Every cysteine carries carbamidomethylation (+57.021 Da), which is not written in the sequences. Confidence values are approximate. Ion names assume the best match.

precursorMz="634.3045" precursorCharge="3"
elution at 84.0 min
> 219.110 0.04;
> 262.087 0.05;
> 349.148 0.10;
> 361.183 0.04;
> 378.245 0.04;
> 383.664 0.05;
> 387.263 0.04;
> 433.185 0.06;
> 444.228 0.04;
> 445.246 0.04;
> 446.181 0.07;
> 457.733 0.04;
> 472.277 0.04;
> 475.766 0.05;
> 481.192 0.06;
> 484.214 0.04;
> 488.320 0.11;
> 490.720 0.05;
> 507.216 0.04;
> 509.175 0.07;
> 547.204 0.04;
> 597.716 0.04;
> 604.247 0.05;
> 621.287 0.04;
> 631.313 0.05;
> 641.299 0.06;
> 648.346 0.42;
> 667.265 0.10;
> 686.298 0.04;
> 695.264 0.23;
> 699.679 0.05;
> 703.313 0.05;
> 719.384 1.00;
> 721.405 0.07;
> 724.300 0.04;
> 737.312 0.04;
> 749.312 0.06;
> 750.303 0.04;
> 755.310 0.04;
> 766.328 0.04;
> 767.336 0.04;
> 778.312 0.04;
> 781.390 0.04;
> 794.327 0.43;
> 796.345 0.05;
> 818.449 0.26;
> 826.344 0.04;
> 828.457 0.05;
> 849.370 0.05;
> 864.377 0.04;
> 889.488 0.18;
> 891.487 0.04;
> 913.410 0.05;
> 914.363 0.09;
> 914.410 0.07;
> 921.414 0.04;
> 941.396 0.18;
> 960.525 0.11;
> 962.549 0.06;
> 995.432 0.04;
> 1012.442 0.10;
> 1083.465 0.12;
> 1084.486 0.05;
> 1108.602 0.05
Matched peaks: 488.320 y4; 648.346 y5; 719.384 y6; 818.449 y7; 889.488 y8; 445.246 y8²⁺; 960.525 y9; 349.148 b3; 509.175 b4; 695.264 b5; 794.327 b6; 941.396 b7; 1012.442 b8; 1083.465 b9; 631.313 y5-NH3; 667.265 a5; 766.328 a6; 219.110 internal-FA; 446.181 internal-CWV
Peptide: YGQCWVFAAVACTVLR
P(correct): 0.99
Modified residues: only the fixed ones
Calculated mass: 1899.9124 Da
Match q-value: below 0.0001
Taxon: Homo sapiens
Residues the ladder does not order: Y1-Q3, T13-R16

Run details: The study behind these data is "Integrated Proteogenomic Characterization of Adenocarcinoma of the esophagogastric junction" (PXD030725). Species of origin: Homo sapiens. The sample: material: esophagogastric junction tissue. Proteins were subjected to digestion with trypsin. The mass spectrometer used for acquisition was autoflex.